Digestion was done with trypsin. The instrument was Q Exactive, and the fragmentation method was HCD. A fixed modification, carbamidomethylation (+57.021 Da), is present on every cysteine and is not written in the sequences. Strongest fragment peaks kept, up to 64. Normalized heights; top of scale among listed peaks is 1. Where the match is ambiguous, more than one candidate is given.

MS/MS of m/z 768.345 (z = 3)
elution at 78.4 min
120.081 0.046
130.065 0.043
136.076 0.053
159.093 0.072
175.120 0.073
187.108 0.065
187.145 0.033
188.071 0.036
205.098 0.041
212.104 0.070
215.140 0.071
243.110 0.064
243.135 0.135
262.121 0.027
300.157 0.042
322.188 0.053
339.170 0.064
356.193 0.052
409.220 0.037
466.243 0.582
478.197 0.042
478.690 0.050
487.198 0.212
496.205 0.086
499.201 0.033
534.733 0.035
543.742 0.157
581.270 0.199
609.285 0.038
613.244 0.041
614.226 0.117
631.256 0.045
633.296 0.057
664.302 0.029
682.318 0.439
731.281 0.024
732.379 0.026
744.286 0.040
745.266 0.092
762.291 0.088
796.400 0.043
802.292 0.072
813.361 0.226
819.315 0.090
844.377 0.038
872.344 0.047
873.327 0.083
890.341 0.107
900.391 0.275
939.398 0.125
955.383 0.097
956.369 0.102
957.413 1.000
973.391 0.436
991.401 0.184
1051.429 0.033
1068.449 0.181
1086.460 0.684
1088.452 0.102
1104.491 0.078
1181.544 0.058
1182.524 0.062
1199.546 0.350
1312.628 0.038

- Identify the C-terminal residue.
  Arginine (R).

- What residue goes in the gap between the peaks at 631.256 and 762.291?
  They sit 131.035 apart, and that matches methionine (M) (residue mass 131.040).

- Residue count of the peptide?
  Residues: 21.

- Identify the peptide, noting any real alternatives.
  QNLCDMGATILEGSMTDGSFR (0.99)

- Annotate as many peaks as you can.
  - y9, 957.413
- y10, 1086.460
- y4, 466.243
- y6, 682.318
- b9-H2O, 973.391
- y11, 1199.546
- y8, 900.391
- y7, 813.361
- y5, 581.270
- b9, 991.401
- y10-H2O, 1068.449
- internal-LE, 243.135
- y9-H2O, 939.398
- b5-NH3, 614.226
- b6-NH3, 745.266
- b7, 819.315
- b6, 762.291
- b8-NH3, 873.327
- b10, 1104.491
- y1, 175.120
- b7-NH3, 802.292
- internal-TI, 215.140
- b2, 243.110
- b3-NH3, 339.170
- y11-NH3, 1182.524
- y11-H2O, 1181.544
- y2, 322.188
- b3, 356.193
- b8-H2O, 872.344
- imm F, 120.081
- b5, 631.256
- internal-LEG, 300.157
- b5-H2O, 613.244
- b6-H2O, 744.286
- y12, 1312.628
- y3, 409.220
- y10-H2O(2+), 534.733
- b4-NH3, 499.201
- internal-TI-CO, 187.145
- y6-H2O, 664.302

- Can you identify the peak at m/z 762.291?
  The ion b6 accounts for m/z 762.291: the first 6 residues (QNLCDM), charge 1+.

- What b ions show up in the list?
  b2, b3, b5, b6, b7, b9 and b10.